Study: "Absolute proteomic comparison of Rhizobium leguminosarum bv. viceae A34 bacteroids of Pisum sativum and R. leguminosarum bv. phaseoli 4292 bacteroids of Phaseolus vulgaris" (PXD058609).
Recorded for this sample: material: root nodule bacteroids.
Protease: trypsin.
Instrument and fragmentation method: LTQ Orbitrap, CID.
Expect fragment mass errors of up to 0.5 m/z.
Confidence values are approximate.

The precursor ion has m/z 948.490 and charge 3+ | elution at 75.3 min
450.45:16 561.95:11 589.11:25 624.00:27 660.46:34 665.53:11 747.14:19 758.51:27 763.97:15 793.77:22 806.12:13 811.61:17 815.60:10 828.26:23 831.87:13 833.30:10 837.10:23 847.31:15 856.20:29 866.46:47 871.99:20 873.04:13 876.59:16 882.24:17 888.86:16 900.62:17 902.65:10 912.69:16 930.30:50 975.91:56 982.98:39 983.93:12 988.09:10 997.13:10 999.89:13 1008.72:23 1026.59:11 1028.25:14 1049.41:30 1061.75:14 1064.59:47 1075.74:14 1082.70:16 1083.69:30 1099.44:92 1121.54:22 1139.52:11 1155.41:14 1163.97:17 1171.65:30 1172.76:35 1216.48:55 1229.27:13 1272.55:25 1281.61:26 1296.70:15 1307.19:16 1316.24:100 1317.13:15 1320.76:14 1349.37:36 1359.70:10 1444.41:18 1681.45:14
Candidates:
  IVAESFGETFTNFKTPVVESGGTGAGLK, probability 0.99
Cleavages seen: 13 of 27; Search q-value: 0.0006; Protein match: Phosphonate ABC transporter substrate-binding protein (E0H31_21360, A0A8G2MNJ0); Measured neutral mass: 2842.448 Da; Order not shown by the fragments: I1-V2, A3-E4, G7-E8, T9-F10, F13-T15, P16-E19, G22-L27
Assigned peaks: 660.46 y8 | 1171.65 y13 | 831.87 y17²⁺ | 882.24 y18²⁺ +T | 1099.44 y22²⁺ | 1172.76 y23²⁺ +F | 1216.48 y24²⁺ +S | 1316.24 y26²⁺ +AE | 833.30 b8 | 1296.70 b12 | 837.10 b15²⁺ +FKT | 1049.41 b19²⁺ | 1121.54 b21²⁺ +SG | 1349.37 b27²⁺ | 1061.75 y21-H2O²⁺ | 1083.69 b20-H2O²⁺ | 876.59 y10 or b16-H2O²⁺